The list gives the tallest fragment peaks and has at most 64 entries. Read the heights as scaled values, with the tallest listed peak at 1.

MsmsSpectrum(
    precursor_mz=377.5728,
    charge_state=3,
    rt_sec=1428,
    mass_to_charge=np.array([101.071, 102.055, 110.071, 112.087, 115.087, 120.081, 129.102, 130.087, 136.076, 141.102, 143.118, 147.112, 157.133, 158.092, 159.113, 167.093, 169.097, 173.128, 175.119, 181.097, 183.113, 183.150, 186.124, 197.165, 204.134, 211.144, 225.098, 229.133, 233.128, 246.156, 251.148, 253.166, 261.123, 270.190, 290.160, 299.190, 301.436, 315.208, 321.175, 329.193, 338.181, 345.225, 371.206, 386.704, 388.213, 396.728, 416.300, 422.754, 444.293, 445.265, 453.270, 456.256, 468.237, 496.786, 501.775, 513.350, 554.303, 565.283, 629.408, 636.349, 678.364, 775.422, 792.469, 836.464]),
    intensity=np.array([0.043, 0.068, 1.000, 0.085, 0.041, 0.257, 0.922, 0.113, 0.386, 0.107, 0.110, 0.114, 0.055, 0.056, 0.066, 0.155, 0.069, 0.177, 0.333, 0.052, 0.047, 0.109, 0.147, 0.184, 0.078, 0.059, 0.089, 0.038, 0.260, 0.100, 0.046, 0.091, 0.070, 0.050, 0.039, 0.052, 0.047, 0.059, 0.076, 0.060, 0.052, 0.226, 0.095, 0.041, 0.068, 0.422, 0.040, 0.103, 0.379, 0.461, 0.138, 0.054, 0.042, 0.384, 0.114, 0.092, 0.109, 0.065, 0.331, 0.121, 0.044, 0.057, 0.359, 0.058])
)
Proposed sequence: KIPYK(cam)VVAR
Estimated confidence: probable
Also possible: -
Modifications: carbamidomethylation on K5
Elemental formula: C53H91N15O12
Error: -0.5 ppm
Backbone bonds with an ion: 7 of 8
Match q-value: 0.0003
From protein: UDP-glucose 4-epimerase (GALE, F6SUZ2)
Protein's organism: Equus caballus
Measured neutral mass: 1129.697 Da
Residues whose order the peaks leave open: K1-I2
Annotation: 112.09 immonium R-NH3; 136.08 immonium Y; 158.09 y1-NH3; 175.12 y1; 229.13 y2-NH3; 246.16 y2; 315.21 y5++; 345.23 y3; 444.29 y4; 445.27 y7++; 629.41 y5; 792.47 y6

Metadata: Source organism: Equus caballus. Embryo samples concentrated on 10K Amicon filters, short SDS-PAGE, in-gel reduction, alkylation, LysC and trypsin digestion; nano-LC on a 50 cm C18 EasySpray column coupled to a Q Exactive HF-X, data-dependent acquisition, MaxQuant analysis. Recorded for this sample: material: embryo (conceptus). Protease for the digest: trypsin. Fragment ions were generated by HCD.